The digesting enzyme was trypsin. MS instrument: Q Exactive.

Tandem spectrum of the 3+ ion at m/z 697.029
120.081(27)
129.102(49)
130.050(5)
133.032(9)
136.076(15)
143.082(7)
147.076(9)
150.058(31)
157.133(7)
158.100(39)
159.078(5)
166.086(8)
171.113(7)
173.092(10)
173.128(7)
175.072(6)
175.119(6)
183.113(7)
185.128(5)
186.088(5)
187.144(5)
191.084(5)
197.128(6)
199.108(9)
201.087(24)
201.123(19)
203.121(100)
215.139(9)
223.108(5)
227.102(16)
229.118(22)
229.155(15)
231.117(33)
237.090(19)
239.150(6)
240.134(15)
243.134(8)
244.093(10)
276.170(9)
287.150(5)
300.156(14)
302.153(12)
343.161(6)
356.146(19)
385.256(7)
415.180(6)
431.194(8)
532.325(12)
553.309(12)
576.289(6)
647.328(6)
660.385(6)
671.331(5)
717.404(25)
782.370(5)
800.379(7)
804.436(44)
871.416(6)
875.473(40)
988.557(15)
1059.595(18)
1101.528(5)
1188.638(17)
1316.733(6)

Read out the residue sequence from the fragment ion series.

Converting the precursor at m/z 697.029 (3+) to neutral mass gives 2088.065 Da.

y ladder as read from the C-terminus, with water plus a proton (19.018) as the base:
y2 229.155: +210.137 = possibly L/I + P
y3 385.256: +156.101 = R
y4 532.325: +147.069 = F
y5 660.385: +128.060 = Q
y6 717.404: +57.019 = G
y7 804.436: +87.032 = S
y8 875.473: +71.037 = A
y9 988.557: +113.084 = L/I
y10 1059.595: +71.038 = A
y11 1188.638: +129.043 = E
y12 1316.733: +128.095 = K
Delta mass, final y ion to intact peptide (MH+): 772.34 = a gap, left open

From the N-terminus, the b series, with one proton (1.007) as its origin:
b2 231.117: +230.110 = possibly E + T, or M + V
b3 302.153: +71.036 = A
b4 431.194: +129.041 = E
b(n) 1101.528: +670.334 = a gap, left open

Across the two ladders, b 431.194 to the complement of y 1316.733: 342.15 = a gap, left open

Combined: <gap 230.110>AE<gap 342.15>KEALASGQFR<gap 210.137>. These steps give only the mass of each gap. L stands for leucine or isoleucine, which have the same mass.

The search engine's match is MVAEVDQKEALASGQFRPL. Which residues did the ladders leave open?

230.110: MV, 230.109 by calculation
342.15: VDQ, 342.154 by calculation
210.137: PL, 210.137 by calculation
Whole peptide: calculated 2088.067 Da, measured 2088.065.

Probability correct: 99%
Assignments: 229.155: y(2), 385.256: y(3), 532.325: y(4), 660.385: y(5), 717.404: y(6), 804.436: y(7), 875.473: y(8), 988.557: y(9), 1059.595: y(10), 1188.638: y(11), 1316.733: y(12), 231.117: b(2), 302.153: b(3), 431.194: b(4), 1101.528: b(10), 203.121: a(2), 157.133: internal AL-CO, 159.078: internal AS, 171.113: internal VA, 173.092: internal AE-CO, 185.128: internal AL, 186.088: internal GQ, 201.087: internal AE, 201.123: internal EV-CO, 229.118: internal EV, 244.093: internal DQ, 300.156: internal VAE, 343.161: internal VDQ, 415.180: internal AEVD, 120.081: F immonium